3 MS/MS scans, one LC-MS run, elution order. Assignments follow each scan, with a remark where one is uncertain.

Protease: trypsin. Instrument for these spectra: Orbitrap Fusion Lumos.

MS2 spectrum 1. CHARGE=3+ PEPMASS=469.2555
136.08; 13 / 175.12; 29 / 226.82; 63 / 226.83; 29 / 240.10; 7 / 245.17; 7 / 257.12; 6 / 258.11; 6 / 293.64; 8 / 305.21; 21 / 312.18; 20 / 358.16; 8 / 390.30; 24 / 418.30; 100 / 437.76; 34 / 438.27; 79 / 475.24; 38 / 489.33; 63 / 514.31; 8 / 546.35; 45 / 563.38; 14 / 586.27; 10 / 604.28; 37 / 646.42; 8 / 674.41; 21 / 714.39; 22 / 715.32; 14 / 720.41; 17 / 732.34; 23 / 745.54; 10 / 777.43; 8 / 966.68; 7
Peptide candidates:
#1 (+304.21)-LAGQQEYHR	very high
Precursor mass error: +0.9 ppm
Peaks accounted for:
mz,ion
136.08,Imm-Y
175.12,y1
240.10,internal-QE-18
257.12,internal-QQ
258.11,internal-QE
293.64,y4-18^2+
305.21,whole tag
312.18,y2
358.16,y5-17^2+
390.30,a1
418.30,b1
475.24,y3
489.33,b2
546.35,b3
586.27,y4-18
604.28,y4
646.42,a4
674.41,b4
715.32,y5-17
732.34,y5

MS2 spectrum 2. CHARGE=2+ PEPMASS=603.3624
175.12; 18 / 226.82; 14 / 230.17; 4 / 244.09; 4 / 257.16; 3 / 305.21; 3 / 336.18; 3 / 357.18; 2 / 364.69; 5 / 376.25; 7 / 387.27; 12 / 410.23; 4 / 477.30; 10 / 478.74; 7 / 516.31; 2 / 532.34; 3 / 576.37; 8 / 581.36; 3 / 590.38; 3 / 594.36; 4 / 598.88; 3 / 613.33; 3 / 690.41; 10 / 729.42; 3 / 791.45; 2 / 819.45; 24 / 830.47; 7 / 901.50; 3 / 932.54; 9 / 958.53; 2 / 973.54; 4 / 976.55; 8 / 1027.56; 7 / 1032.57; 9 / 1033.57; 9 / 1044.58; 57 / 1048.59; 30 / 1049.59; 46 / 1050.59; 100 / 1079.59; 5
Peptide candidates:
#1 (+304.21)-TAVNEVLR	low
#2 (+304.21)-ATVNEVLR	very low
#3 (+304.21)-TAVNELVR	very low
The order of two neighbouring residues is in doubt.
Peaks accounted for for the leading candidate:
mz,ion
175.12,y1
305.21,whole tag
387.27,y3
477.30,b2
516.31,y4
576.37,b3
594.36,prec-18^2+
613.33,y5-17
690.41,b4
729.42,y6
791.45,a5
819.45,b5

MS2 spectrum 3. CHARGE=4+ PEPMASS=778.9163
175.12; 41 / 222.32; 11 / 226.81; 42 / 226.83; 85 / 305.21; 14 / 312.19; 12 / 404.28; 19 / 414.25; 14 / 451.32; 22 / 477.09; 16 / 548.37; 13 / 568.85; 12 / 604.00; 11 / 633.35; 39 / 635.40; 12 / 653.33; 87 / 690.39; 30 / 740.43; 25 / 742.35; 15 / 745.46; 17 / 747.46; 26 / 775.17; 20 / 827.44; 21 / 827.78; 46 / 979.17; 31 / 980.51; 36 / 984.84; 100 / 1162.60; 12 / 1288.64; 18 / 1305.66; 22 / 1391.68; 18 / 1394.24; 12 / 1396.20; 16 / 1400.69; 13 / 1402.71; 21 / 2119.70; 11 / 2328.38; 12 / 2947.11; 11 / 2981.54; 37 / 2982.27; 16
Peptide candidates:
#1 (+304.21)-VNDAK(+304.21)ENVLTDGIQTFPDRTDR	high
Precursor mass error: -2.7 ppm
Peaks accounted for:
mz,ion
175.12,y1
305.21,whole tag
404.28,b1
568.85,b5^2+
633.35,b3
653.33,y11^2+
690.39,b7^2+
742.35,y6-17
827.44,y19^3+
827.78,y19^3+ isotope
1288.64,y11-17
1305.66,y11